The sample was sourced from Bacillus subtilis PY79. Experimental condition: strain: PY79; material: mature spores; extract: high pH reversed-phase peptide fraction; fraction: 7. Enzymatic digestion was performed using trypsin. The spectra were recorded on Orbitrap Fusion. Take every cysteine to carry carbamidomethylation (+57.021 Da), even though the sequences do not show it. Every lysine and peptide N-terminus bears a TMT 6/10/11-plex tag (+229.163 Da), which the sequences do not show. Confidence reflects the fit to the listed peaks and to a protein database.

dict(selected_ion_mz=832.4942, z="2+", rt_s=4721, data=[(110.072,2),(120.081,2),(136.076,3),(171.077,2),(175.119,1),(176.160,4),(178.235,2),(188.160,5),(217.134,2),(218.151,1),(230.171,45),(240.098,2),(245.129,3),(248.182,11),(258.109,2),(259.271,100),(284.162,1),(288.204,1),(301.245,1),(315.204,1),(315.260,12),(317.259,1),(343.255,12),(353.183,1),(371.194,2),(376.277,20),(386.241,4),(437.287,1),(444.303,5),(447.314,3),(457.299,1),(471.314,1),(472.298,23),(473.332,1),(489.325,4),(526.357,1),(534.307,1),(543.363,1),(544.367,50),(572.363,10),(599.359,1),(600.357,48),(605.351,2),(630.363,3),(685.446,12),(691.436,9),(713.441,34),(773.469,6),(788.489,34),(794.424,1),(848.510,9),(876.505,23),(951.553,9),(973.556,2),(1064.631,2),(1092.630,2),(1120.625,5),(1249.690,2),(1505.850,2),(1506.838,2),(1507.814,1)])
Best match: IEQLYPFPAK
Confidence: near certain, 99%
Next best: none close
PTMs: only the fixed ones
Chemical formula: C75[13C]8H128N14[15N]2O19
Monoisotopic mass: 1662.9751 Da
Precursor error: -0.7 ppm
Bonds covered: 9 of 9
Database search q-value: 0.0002
Neutral mass: 1662.974 Da
Residues the ladder does not order: none
Annotated peaks: y(1) = 376.28, y(2) = 447.31, y(3) = 544.37, y(4) = 691.44, y(5) = 788.49, y(6) = 951.55, y(7) = 1064.63, b(1) = 343.26, b(2) = 472.30, b(3) = 600.36, b(4) = 713.44, b(5) = 876.51, b(6) = 973.56, b(7) = 1120.63, y(3)-H2O = 526.36, a(1) = 315.26, a(2) = 444.30, a(3) = 572.36, a(4) = 685.45, a(5) = 848.51, a(7) = 1092.63, int(PF-CO) = 217.13, int(EQ-H2O) = 240.10, int(PF) = 245.13, int(EQ) = 258.11, int(EQL-H2O) = 353.18, int(EQL) = 371.19, immonium F = 120.08, immonium Y = 136.08, intact tag = 230.17